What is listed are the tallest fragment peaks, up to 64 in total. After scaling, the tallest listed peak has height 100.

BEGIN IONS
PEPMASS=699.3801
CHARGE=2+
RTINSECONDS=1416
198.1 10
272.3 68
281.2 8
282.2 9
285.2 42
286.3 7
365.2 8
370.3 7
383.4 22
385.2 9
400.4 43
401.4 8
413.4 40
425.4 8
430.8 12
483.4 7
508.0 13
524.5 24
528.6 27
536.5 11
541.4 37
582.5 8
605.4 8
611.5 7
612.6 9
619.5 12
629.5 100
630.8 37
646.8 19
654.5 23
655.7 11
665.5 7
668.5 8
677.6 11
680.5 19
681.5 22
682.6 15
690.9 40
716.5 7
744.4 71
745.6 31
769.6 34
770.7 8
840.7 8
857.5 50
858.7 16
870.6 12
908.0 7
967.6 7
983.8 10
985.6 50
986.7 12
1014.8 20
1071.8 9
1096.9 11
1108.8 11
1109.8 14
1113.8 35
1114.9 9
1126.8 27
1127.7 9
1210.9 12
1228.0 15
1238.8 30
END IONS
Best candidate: (cam)-INQQLDTKQPR - 90%
Modified residues: carbamidomethylation on the N-terminus
Formula: C58H100N20O20
Precursor error: +2.4 ppm
What each peak is:
629.5	y5
744.4	y6
272.3	y2
857.5	y7
985.6	y8
400.4	y3
285.2	b2
413.4	b3
690.9	p-H2O++
541.4	b4
1113.8	y9
769.6	b6
745.6	y6 iso1
1126.8	b9
528.6	y4
524.5	b4-NH3
654.5	b5
383.4	y3-NH3
870.6	b7
986.7	y8 iso1
612.6	b10++ or y5-NH3
1127.7	b9 iso1
1114.9	y9 iso1
401.4	y3 iso1
840.7	y7-NH3
770.7	b6 iso1
605.4	y10-H2O++
967.6	y8-H2O
611.5	y5-H2O

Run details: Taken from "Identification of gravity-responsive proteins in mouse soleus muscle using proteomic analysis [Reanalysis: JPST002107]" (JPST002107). Taxon: Mus musculus. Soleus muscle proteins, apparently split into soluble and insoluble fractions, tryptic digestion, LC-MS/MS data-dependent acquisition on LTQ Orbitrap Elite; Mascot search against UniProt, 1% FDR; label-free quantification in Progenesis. For digestion, trypsin was used. Run on LTQ Orbitrap Elite, fragmented with CID. Fragment m/z values are accurate only to about 0.5.